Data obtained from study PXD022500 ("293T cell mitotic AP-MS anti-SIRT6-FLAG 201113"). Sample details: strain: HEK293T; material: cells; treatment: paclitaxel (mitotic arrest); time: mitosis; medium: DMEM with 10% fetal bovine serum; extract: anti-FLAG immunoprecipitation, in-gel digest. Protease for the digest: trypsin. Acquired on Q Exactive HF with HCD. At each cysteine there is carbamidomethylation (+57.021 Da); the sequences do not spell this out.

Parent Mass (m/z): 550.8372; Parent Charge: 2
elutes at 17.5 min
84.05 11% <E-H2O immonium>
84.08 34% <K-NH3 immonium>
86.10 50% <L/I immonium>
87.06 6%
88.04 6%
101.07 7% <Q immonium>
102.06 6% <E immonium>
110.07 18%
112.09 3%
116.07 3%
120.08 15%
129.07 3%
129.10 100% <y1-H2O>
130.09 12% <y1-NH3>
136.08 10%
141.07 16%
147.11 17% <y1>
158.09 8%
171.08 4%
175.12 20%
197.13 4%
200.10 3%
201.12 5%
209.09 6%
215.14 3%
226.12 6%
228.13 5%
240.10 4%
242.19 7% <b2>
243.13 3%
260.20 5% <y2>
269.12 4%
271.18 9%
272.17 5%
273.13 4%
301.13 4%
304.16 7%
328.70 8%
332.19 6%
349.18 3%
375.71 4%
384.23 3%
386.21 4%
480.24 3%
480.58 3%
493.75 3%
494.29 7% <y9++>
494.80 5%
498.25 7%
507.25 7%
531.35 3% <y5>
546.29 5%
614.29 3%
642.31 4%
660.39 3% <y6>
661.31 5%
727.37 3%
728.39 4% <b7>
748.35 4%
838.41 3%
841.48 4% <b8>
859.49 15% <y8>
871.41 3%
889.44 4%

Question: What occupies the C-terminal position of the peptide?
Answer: Lysine, written K.

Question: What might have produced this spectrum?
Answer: LKAQEASLIK
Match probability: 99%

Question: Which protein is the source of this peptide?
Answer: Centrosome-associated protein 350 (CEP350, Q5VT06), residues 2083 to 2092.

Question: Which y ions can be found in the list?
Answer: y1, y2, y5, y6, y8 and y9.

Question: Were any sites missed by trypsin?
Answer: 1 left uncut: after K2.

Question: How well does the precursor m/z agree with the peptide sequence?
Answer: Against the calculated m/z of 550.8373, the error is -0.2 ppm.